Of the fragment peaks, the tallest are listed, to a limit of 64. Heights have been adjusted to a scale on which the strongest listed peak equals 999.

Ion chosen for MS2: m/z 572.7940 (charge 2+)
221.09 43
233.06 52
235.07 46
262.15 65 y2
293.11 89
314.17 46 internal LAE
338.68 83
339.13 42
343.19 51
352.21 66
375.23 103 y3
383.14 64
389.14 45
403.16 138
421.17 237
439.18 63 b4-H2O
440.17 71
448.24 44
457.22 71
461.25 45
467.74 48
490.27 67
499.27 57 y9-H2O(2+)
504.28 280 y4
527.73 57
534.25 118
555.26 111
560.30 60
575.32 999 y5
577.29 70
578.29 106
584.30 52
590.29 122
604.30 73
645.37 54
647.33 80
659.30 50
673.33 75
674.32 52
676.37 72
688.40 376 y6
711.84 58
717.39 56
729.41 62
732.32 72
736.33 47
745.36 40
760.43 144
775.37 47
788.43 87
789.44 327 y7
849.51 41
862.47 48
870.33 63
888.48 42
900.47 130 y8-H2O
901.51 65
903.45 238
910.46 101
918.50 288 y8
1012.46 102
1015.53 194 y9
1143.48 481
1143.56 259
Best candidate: EPETLAEISR
Match confidence: very high
Modified residues: none | Chemical formula: C48H81N13O19 | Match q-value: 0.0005 | Protein match: FHF complex subunit HOOK interacting protein 2A (FHIP2A, Q5W0V3) | Protein's organism: Homo sapiens | Order not shown by the fragments: S9-R10

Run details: The sample comes from Homo sapiens. Enzyme used for proteolysis: trypsin. Data were collected on timsTOF Pro. These are deconvoluted peaks, so an ion of higher charge, the precursor included, can appear at its 1+ m/z.